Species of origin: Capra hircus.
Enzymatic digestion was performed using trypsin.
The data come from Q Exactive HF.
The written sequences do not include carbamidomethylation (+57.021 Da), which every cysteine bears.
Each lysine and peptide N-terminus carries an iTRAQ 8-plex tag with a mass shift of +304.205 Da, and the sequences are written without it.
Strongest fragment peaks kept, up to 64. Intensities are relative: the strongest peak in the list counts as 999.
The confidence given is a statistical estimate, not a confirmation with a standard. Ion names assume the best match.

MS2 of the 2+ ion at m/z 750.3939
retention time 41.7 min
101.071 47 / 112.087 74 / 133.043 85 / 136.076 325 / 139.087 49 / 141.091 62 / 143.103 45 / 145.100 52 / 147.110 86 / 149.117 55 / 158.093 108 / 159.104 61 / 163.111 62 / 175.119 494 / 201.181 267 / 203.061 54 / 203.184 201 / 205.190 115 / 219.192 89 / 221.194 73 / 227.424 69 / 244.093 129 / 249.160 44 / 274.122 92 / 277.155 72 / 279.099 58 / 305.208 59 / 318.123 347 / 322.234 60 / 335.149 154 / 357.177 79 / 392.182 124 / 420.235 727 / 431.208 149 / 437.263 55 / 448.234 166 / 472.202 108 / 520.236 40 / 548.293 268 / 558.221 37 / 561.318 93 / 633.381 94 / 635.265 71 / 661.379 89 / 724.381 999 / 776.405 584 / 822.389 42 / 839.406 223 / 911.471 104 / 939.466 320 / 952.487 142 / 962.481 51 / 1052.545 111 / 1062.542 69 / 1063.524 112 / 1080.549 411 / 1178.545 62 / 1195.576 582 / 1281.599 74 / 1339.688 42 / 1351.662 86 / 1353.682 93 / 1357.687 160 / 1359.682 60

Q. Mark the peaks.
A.
101.071 Imm-Q
112.087 Imm-R-NH3
133.043 Imm-C(cam)
136.076 Imm-Y
158.093 y1-NH3
175.119 y1
249.160 int(YI-CO)
274.122 int(IC)
277.155 int(YI)
279.099 int(DY)
318.123 y2-NH3
335.149 y2
357.177 int(QID)
392.182 int(IDY)
420.235 b1
431.208 y3-NH3
448.234 y3
520.236 int(QIDY)
548.293 b2
561.318 y4
633.381 a3
661.379 b3
724.381 y5
776.405 b4
822.389 y6-NH3
839.406 y6
911.471 a5
939.466 b5
952.487 y7
1052.545 b6
1062.542 y8-H2O
1063.524 y8-NH3
1080.549 y8

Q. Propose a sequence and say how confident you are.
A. DQIDYIICR, probability 0.99

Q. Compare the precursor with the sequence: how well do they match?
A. Error in ppm: -1.6 (calculated m/z 750.3951).

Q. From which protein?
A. p97Bcnt protein (p97bcnt, B6F238), residues 446 to 454 (not unique: other genes encoding it, 1).